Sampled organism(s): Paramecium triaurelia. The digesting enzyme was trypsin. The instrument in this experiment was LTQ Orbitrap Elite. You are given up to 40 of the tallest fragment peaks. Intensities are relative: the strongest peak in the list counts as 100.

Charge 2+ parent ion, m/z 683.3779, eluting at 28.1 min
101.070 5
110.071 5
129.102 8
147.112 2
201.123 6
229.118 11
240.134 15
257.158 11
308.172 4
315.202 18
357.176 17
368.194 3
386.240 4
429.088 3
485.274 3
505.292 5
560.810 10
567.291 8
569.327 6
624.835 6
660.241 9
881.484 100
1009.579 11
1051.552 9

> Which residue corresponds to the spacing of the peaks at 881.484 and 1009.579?
Measured gap 128.095 versus residue mass 128.095: a match to lysine (K).

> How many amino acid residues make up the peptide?
It contains 13 residues.

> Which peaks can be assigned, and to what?
ion	m/z
y9	881.484
y3	315.202
b3	357.176
PAA internal	240.134
QK internal	257.158
b2	229.118
y10	1009.579
y11-17(2+)	560.810
b10	1051.552
PAAQQA internal	567.291
y1-18	129.102
y12-18(2+)	624.835
a2	201.123
y11(2+)	569.327
y10(2+)	505.292
immonium Q	101.070
y4	386.240
b4	485.274
PAAQ internal	368.194
y1	147.112

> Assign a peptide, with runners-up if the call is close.
VEQKPAAQQAPAK, probability 0.99

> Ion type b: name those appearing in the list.
b2, b3, b4 and b10.

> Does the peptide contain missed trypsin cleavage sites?
None were missed.

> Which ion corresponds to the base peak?
m/z 881.484 is due to y9, that is, the last 9 residues (PAAQQAPAK), charge 1+.